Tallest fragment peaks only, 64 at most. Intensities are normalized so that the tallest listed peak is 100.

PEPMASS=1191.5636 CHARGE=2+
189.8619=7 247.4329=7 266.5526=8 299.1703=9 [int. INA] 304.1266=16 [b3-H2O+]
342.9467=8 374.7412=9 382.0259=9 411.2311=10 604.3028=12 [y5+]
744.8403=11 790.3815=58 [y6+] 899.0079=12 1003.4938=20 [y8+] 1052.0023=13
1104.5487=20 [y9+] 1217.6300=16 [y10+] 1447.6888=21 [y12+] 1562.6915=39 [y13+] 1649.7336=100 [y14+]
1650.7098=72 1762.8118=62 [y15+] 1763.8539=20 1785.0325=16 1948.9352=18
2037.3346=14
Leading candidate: FSSINALSDDDLTNVWENVSR
Posterior probability: 90%
Calculated mass: 2381.1135 Da
Cleavages seen: 9 of 20
Protein match: Coiled-coil domain-containing protein 81 (MEDL_35641, A0A8S3SV20)
Residues: 16-36
Protein's organism: Mytilus edulis
Neutral mass: 2381.113 Da
Residues the ladder does not order: F1-A6, N14-V15, E17-R21

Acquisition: Sample source (organism): Mytilus edulis. Recorded for this sample: material: digestive gland mitochondria; extract: phosphoprotein enrichment; treatment: hypoxia-reoxygenation (10 min anoxia, 15 min reoxygenation). Protein cleavage by trypsin. Instrument = Q Exactive.